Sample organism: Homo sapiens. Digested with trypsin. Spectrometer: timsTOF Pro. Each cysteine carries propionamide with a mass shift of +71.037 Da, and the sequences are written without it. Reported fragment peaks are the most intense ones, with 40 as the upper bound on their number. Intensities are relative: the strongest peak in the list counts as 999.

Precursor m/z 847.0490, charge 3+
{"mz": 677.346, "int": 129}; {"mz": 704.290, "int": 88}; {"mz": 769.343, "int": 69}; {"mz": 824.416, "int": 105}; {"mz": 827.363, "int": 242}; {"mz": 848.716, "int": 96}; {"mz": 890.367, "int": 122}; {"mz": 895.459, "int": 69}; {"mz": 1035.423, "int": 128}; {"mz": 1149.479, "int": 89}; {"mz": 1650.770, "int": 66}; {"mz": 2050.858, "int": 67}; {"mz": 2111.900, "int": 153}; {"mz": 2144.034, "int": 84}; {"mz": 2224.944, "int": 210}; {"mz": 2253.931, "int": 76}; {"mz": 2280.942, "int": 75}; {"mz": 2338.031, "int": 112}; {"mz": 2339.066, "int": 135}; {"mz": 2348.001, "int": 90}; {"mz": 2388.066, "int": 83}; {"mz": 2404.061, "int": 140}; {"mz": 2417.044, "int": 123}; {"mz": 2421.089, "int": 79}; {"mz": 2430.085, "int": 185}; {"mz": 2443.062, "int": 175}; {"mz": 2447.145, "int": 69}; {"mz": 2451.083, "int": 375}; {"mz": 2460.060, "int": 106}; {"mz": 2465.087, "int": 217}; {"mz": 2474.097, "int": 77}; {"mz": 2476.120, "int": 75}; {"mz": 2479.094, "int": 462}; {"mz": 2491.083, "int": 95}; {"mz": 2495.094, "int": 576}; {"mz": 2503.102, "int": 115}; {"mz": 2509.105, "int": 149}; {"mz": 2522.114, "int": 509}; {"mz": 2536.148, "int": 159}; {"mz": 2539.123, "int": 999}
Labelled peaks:
mz,ion
704.290,y6
890.367,y7
1035.423,y17++
1149.479,y19++
2280.942,y19-NH3
2348.001,b20-NH3
2539.123,p
Assignment: LQEVPHEGPM(ox)CDLLWSDPDDR
Conf.: uncertain, 60%
Alternatives: none of these (uncertain, 40%)
Precursor neutral mass: 2538.125 Da